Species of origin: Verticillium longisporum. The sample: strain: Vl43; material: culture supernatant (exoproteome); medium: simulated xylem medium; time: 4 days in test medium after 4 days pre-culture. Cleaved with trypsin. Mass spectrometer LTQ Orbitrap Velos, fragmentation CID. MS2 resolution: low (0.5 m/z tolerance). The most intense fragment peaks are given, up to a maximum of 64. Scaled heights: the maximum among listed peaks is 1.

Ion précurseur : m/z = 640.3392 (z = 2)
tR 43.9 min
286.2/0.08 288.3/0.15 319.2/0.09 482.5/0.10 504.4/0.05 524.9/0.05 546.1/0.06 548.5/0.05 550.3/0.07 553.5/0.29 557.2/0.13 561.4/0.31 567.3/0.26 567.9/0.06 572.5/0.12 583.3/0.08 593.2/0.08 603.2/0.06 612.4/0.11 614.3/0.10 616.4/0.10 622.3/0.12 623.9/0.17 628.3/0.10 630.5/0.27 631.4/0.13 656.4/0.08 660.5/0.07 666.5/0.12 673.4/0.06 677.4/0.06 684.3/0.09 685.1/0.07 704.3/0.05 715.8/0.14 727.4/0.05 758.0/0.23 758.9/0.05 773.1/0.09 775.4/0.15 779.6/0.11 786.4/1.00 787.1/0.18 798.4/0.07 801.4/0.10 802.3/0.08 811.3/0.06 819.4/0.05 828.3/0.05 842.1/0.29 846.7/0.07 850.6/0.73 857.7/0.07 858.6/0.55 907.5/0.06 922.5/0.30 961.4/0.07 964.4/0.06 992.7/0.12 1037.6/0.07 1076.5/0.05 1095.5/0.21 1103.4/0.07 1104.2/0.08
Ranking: {"ALGMQLIAYDGK": "90%"}
Modified residues: none
Formula: C57H94N14O17S
Monoisotopic mass: 1278.6642 Da
Matched intensity: 15%
Bonds covered: 8 of 11
Observed mass: 1278.664 Da
Residues the ladder does not order: A1-L2, G3-M4, G11-K12
What each peak is:
286.2/0.08 [none] 288.3/0.15 [none] 319.2/0.09 [y3] 482.5/0.10 [y4] 504.4/0.05 [none] 524.9/0.05 [none] 546.1/0.06 [none] 548.5/0.05 [y10++] 550.3/0.07 [none] 553.5/0.29 [y5] 557.2/0.13 [none] 561.4/0.31 [none] 567.3/0.26 [none] 567.9/0.06 [none] 572.5/0.12 [none] 583.3/0.08 [none] 593.2/0.08 [none] 603.2/0.06 [none] 612.4/0.11 [none] 614.3/0.10 [b6] 616.4/0.10 [none] 622.3/0.12 [none] 623.9/0.17 [none] 628.3/0.10 [none] 630.5/0.27 [none] 631.4/0.13 [none] 656.4/0.08 [none] 660.5/0.07 [none] 666.5/0.12 [y6] 673.4/0.06 [none] 677.4/0.06 [none] 684.3/0.09 [none] 685.1/0.07 [none] 704.3/0.05 [none] 715.8/0.14 [none] 727.4/0.05 [b7] 758.0/0.23 [none] 758.9/0.05 [none] 773.1/0.09 [none] 775.4/0.15 [none] 779.6/0.11 [y7] 786.4/1.00 [none] 787.1/0.18 [none] 798.4/0.07 [b8] 801.4/0.10 [none] 802.3/0.08 [none] 811.3/0.06 [none] 819.4/0.05 [none] 828.3/0.05 [none] 842.1/0.29 [none] 846.7/0.07 [none] 850.6/0.73 [none] 857.7/0.07 [none] 858.6/0.55 [none] 907.5/0.06 [y8] 922.5/0.30 [none] 961.4/0.07 [none] 964.4/0.06 [none] 992.7/0.12 [none] 1037.6/0.07 [none] 1076.5/0.05 [b10] 1095.5/0.21 [y10] 1103.4/0.07 [none] 1104.2/0.08 [none]